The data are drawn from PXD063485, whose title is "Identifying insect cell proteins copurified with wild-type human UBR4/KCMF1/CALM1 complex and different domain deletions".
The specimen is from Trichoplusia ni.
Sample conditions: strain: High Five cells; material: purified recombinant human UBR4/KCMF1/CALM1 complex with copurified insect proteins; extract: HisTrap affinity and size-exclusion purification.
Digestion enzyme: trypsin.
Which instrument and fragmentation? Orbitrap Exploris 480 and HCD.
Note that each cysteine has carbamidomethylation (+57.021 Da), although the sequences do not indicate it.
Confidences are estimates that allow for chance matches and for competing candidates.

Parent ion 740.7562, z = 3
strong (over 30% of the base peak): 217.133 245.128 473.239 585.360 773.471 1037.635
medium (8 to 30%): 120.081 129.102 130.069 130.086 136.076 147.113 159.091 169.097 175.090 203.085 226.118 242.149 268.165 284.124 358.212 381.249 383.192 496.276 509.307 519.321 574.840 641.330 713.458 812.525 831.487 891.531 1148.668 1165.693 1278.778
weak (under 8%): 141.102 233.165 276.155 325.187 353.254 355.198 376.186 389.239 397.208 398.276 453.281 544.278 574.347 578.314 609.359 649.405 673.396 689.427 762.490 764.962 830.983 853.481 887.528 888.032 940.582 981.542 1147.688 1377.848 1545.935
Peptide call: MAPFLDPAVIQPQVKPVLEK
How sure: 0.99
Lower-ranked matches: -
Mods: none
Bond coverage: 15 of 19
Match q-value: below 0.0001
Stretches of unproven order: M1-A2, P3-F4, P7-A8, P16-V17
What each peak is: y9+ = 1037.635; internal-PFLD = 473.239; internal-PF-CO = 217.133; internal-PF = 245.128; y14++ = 773.471; y5+ = 585.360; internal-PAV = 268.165; y9++ = 519.321; y11+ = 1278.778; a2+ = 175.090; internal-AP = 169.097; internal-DPA = 284.124; y10-NH3+ = 1148.668; internal-PFL = 358.212; internal-DPAV = 383.192; Imm-F = 120.081; y1-H2O+ = 129.102; y10+ = 1165.693; internal-PFLDPA = 641.330; internal-PAVIQ = 509.307; y1+ = 147.113; internal-PAVI = 381.249; y15++ isotope = 831.487; y6+ = 713.458; y10-NH3++ = 574.840; b2+ = 203.085; internal-QP = 226.118; y2-NH3++ = 130.069; y7+ = 812.525; internal-IQ = 242.149; y1-NH3+ = 130.086; y18+++ = 673.396; y15++ = 830.983; internal-FLD = 376.186; y3+ = 389.239; y16++ isotope = 888.032; internal-PQVK = 453.281; internal-PQV = 325.187; y14+ = 1545.935; internal-PQVKPV = 649.405; y10-H2O+ = 1147.688; y16++ = 887.528; internal-LDPA = 397.208; y2+ = 276.155; y14-NH3++ = 764.962; y12+ = 1377.848; internal-AP-CO = 141.102; y10-H2O++ = 574.347; y8+ = 940.582; y12++ = 689.427